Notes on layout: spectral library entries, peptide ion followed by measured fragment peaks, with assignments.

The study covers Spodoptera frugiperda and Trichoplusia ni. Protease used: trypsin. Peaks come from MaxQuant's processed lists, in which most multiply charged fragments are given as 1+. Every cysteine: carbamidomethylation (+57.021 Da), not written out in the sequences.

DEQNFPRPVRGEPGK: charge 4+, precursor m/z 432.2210
129.103 9 y1-H2O
130.087 6 y1-NH3
136.076 42
147.113 8 y1
181.061 8
189.087 3
200.140 9
217.082 15 a2
245.076 4 b2
258.108 3
258.145 5
270.193 5
276.156 5
301.188 8 y3
341.230 11
361.026 6
362.026 16
384.272 5
387.187 14
404.214 10
413.903 4 y11+++
420.235 4 y8++
439.232 3
456.257 100
488.602 5
517.299 15
523.261 4
599.326 4
618.345 7
619.324 10
637.307 22
657.356 30
675.369 9
676.346 12
677.362 14
677.872 5
760.375 11
771.401 11
777.394 3
820.421 4
826.458 8
844.470 14
869.465 7
872.467 3
1053.561 3
1075.607 8 y10-NH3
1092.628 15 y10
1164.594 9
1181.625 5
1225.646 6
1239.700 6 y11
1275.675 5
1290.671 5
1318.666 18
1319.690 10
1336.692 15
1336.705 5 y12-NH3
1353.743 13 y12
1364.713 6
1447.737 4
1447.757 7
1464.776 35 y13-NH3
1481.801 6 y13
1592.833 4 y14-H2O
Est. probability: 99%

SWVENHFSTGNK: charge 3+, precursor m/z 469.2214
120.081 4 imm. F
129.103 28 y1-H2O
130.066 7
130.087 9 y1-NH3
132.081 34
147.113 13 y1
159.092 13 imm. W
170.060 10
183.092 4
187.087 45
201.123 15 int(VE-CO)
224.115 4 int(NH-CO)
226.119 10
229.096 4
229.119 10 int(VE)
235.083 3
244.129 4 y2-NH3
246.124 100 a2
252.109 7 int(NH)
258.161 6
261.156 7 y2
274.119 51 b2
283.140 5
285.135 4 int(HF)
318.178 9 y3
363.143 4 int(ENH-H2O)
381.151 8 int(ENH)
399.176 5 int(NHF)
419.227 9 y4
435.198 5
452.225 13
480.221 10 int(VENH)
506.257 31 y5
528.223 4 int(ENHF)
557.768 3 y10-H2O++
599.294 9
627.291 9
653.326 44 y6
714.325 5
736.395 3
773.352 3 y7-NH3
790.385 42 y7
797.356 3
852.359 4
854.370 3
870.362 6
870.377 7
872.393 6
887.392 5
887.403 9 y8-NH3
888.364 3
904.430 61 y8
986.445 5
987.421 12
998.439 10
1004.444 3
1015.454 43 y9-H2O
1033.472 36 y9
1044.451 4
1096.515 9
1115.516 21 y10-NH3
1132.540 92 y10
1301.585 4
1301.597 8 y11-NH3
Est. probability: 99%

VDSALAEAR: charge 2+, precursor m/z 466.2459
120.080 5
131.081 1 int(SA-CO)
136.076 2
143.118 2
147.113 2
157.133 1
159.076 5 int(SA)
169.098 13
175.119 10 y1
185.055 1 int(DS-H2O)
187.108 23 a2
197.129 1
203.066 2 int(DS)
215.103 29 b2
215.139 2
228.097 1
229.130 1 y2-NH3
246.156 24 y2
256.093 8 int(DSA-H2O)
272.126 1 int(AEA)
272.159 4 int(SAL)
274.103 5 int(DSA)
284.124 11 b3-H2O
302.136 7 b3
327.168 9
340.161 1
343.196 1 int(SALA)
355.160 9 b4-H2O
363.023 2
373.173 1 b4
375.198 10 y3
383.221 2
387.189 2 int(DSAL)
407.708 1 y8-H2O++
429.210 1 y4-NH3
446.236 56 y4
458.249 1
526.252 2
529.259 1
559.321 57 y5
630.359 28 y6
689.311 2
699.385 1 y7-H2O
700.369 1 y7-NH3
717.390 100 y7
765.433 2
767.359 2
814.408 13 y8-H2O
832.417 75 y8
Est. probability: 99%